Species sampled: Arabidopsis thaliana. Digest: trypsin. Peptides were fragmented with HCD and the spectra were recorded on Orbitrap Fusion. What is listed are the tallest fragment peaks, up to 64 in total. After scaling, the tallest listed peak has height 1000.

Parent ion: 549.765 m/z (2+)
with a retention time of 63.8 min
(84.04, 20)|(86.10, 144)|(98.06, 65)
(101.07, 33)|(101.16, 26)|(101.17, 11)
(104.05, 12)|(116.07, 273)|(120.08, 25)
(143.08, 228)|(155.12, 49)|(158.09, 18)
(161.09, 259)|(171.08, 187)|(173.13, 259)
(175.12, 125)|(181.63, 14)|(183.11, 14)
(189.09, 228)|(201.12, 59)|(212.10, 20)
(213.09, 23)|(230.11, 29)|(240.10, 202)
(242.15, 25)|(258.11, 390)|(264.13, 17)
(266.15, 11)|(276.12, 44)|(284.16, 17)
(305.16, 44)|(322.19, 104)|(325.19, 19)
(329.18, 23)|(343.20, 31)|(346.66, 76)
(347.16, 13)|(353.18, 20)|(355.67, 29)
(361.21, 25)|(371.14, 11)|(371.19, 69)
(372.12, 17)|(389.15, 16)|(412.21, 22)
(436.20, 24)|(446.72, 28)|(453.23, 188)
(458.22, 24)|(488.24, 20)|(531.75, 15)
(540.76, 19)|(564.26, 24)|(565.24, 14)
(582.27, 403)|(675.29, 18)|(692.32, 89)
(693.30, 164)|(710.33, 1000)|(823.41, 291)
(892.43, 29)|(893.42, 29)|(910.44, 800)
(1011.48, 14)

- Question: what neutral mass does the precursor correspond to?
  Computed: 1097.515 Da. Method: (m/z − 1.00728) × 2.

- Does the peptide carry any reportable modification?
  No modifications to list.

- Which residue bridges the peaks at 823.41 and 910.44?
  Gap: 87.03 | Match: serine (S) | Residue mass: 87.03

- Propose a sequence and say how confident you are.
  STSIQEMFR
Confidence: confident
Runners-up: none close

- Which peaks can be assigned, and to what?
  imm E-18: 84.04
imm L/I: 86.10
imm Q: 101.07
imm M: 104.05
imm F: 120.08
y1-17: 158.09
a2: 161.09
b2-18: 171.08
int(SI-28): 173.13
y1: 175.12
int(SI-18): 183.11
b2: 189.09
int(SI): 201.12
int(IQ): 242.15
b3-18: 258.11
b3: 276.12
y2-17: 305.16
y2: 322.19
int(SIQ): 329.18
y5-18^2: 346.66
y5-17^2: 347.16
y5^2: 355.67
int(QEM-18): 371.14
b4-18: 371.19
int(QEM): 389.15
y6^2: 412.21
y3-17: 436.20
y7-18^2: 446.72
y3: 453.23
int(SIQE): 458.22
precursor-18^2: 540.76
y4-18: 564.26
y4-17: 565.24
y4: 582.27
y5-18: 692.32
y5-17: 693.30
y5: 710.33
y6: 823.41
y7-18: 892.43
y7-17: 893.42
y7: 910.44
y8: 1011.48

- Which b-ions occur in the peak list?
  b2 and b3.

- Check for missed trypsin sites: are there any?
  Missed sites: 0.

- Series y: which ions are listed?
  y1, y2, y3, y4, y5, y6, y7 and y8.